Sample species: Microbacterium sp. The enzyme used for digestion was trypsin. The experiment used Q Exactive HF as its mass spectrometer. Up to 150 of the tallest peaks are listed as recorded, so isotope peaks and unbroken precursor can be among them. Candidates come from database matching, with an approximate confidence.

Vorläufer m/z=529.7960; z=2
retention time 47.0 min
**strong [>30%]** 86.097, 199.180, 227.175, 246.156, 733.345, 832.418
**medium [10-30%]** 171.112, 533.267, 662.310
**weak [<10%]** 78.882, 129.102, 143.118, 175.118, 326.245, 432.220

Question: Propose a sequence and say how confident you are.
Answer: LLVAETADAR
P(correct): 99%

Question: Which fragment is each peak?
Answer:
a2	199.180
b2	227.175
immonium L/I	86.097
y7	733.345
y8	832.418
y2	246.156
y6	662.310
y5	533.267
int VA	171.112
y1	175.118
b3	326.245
int VA-CO	143.118
y4	432.220

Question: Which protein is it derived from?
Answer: GNAT family N-acetyltransferase (NMQ05_11190, A0ACD4B2B8, Microbacterium maritypicum), residues 268 to 277 (shared; other genes: 3).